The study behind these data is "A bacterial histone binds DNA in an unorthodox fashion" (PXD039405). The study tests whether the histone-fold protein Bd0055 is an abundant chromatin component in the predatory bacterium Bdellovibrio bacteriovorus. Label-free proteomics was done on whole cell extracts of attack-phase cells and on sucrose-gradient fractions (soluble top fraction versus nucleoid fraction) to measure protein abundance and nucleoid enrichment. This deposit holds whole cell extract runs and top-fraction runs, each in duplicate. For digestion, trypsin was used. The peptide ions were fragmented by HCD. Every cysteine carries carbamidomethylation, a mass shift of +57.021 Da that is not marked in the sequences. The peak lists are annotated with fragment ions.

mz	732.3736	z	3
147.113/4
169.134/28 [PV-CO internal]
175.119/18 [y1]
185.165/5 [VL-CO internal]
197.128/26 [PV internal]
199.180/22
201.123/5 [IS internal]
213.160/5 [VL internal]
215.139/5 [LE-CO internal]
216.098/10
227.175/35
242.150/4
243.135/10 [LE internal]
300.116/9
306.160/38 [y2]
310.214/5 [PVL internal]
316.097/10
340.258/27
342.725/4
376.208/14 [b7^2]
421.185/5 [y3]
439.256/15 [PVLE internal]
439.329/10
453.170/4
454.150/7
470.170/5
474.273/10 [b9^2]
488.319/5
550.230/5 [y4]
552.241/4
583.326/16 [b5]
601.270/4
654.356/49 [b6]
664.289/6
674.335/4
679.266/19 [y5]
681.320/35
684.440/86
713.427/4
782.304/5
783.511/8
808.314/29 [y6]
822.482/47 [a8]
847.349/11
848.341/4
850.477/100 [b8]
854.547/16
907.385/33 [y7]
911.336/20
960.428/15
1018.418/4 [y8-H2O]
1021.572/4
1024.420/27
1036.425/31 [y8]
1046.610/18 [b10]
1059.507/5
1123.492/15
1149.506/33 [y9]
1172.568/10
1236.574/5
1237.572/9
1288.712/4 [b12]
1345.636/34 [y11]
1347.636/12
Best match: RISPEAPVPVLEVEEEDMR, 99%
Mods: none | Calculated monoisotopic mass: 2194.0940 Da | Mass error: +2.3 ppm | Backbone bonds with an ion: 14 of 18 | Protein's organism: Bdellovibrio bacteriovorus | Precursor neutral mass: 2194.099 Da | Order not shown by the fragments: R1-E5
Probably co-isolated: IILVIEDDETM(ox)R (2+, m/z 731.88): 227.175 b2, 340.258 b3, 439.329 b4, 552.241 y4, 911.336 y7, 1024.420 y8, 1123.492 y9, 1236.574 y10